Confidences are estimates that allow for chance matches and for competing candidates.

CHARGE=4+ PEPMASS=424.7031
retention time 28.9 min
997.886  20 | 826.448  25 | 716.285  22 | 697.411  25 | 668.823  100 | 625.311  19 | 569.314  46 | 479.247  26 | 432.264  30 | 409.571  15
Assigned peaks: {"y4": 432.264, "y5": 569.314, "y6": 697.411, "y7": 826.448, "y8++": 479.247, "y10++": 625.311, "y11++": 668.823}
Top candidate: IDMSEYMEKHAVSR
Posterior probability: 99%
Calculated mass: 1694.7756 Da
Error: +4.5 ppm
Intensity explained: 83%
Bond coverage: 7 of 13
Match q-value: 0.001
Measured neutral mass: 1694.783 Da
Order not fixed by the main ion series: I1-M3, E5-Y6, A11-R14

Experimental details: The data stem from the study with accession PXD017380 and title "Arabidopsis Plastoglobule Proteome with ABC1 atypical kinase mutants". Taxonomy: Arabidopsis thaliana. Sample details: strain: Col-0; time: 2.5 weeks growth; medium: soil, 16 hour photoperiod. Protein cleavage by trypsin. Measurements were performed with Q Exactive as the instrument.